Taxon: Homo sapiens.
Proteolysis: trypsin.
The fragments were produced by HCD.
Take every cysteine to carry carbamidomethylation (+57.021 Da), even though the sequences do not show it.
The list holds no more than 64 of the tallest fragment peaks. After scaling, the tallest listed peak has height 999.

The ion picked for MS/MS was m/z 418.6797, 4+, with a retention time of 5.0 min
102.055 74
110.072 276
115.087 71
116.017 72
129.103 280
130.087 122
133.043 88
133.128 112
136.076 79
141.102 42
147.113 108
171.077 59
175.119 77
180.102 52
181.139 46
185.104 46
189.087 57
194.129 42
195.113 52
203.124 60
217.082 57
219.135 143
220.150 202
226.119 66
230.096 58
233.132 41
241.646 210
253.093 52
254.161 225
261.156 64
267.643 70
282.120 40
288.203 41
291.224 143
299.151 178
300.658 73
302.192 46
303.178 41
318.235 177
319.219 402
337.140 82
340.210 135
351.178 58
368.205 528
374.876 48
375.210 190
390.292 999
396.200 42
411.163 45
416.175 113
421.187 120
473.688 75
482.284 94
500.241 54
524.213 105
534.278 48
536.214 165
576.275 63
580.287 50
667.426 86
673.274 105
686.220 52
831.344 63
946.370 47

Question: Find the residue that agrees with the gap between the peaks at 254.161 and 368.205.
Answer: Measured gap 114.044 versus residue mass 114.043: a match to asparagine (N).

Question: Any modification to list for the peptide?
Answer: None to report.

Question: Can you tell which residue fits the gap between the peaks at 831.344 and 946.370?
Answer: The difference is 115.026, which corresponds to aspartate (D), residue mass 115.027.

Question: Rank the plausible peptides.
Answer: PRNPCTDGTHDCNK (confident, 99%)

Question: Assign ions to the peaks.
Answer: 147.113 = y1; 261.156 = y2; 421.187 = y3; 536.214 = y4; 673.274 = y5; 337.140 = y5 2+; 831.344 = y7; 416.175 = y7 2+; 946.370 = y8; 473.688 = y8 2+; 524.213 = y9 2+; 254.161 = b2; 368.205 = b3; 233.132 = b4 2+; 129.103 = y1-H2O; 130.087 = y1-NH3; 351.178 = b3-NH3; 340.210 = a3; 411.163 = internal-DGTH; 110.072 = imm. H; 133.043 = imm. C(cam)